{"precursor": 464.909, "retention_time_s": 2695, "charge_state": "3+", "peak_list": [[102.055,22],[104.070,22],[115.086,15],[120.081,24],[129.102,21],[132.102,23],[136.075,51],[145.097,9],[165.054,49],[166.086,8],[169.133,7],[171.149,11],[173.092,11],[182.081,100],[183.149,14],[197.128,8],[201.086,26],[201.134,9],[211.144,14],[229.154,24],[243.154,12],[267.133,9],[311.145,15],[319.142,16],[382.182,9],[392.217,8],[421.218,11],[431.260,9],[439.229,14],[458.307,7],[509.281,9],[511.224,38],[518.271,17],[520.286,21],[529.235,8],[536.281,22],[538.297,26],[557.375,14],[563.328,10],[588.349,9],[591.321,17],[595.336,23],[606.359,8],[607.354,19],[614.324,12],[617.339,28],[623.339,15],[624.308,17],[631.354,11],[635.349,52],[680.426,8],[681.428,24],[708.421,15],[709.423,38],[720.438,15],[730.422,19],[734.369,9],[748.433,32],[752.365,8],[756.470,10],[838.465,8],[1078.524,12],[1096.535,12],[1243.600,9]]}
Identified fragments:
- y1, 132.102
- y5, 623.339
- b4, 529.235
- y6-NH3, 734.369
- b3-H2O, 382.182
- b4-H2O, 511.224
- b5-H2O, 624.308
- b6-H2O, 752.365
- b9-H2O, 1096.535
- b10-H2O, 1243.600
- a1, 102.055
- immonium F, 120.081
Peptide call: ENRELQSKEFL
Confidence: 90%
Also possible: none close
Calculated mass: 1391.7045 Da
Intensity explained: 16%
From protein: Equilibrative nucleobase transporter 1 (SLC43A3, Q8NBI5)
Position in protein: 242-252

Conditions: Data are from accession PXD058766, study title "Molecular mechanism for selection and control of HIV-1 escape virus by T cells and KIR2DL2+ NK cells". Species in the dataset: Homo sapiens and Human immunodeficiency virus 1. Experimental condition: strain: CD4.221-C*12:02; material: B lymphoblastoid cells; treatment: HIV-1 NL4-3 infection; genotype: virus wild type; time: 3 days post infection; extract: HLA class I peptides (W6/32 immunoprecipitation); fraction: even fraction pool. Digestion protocol: none (no protease). Mass spectrometer used: Q Exactive HF.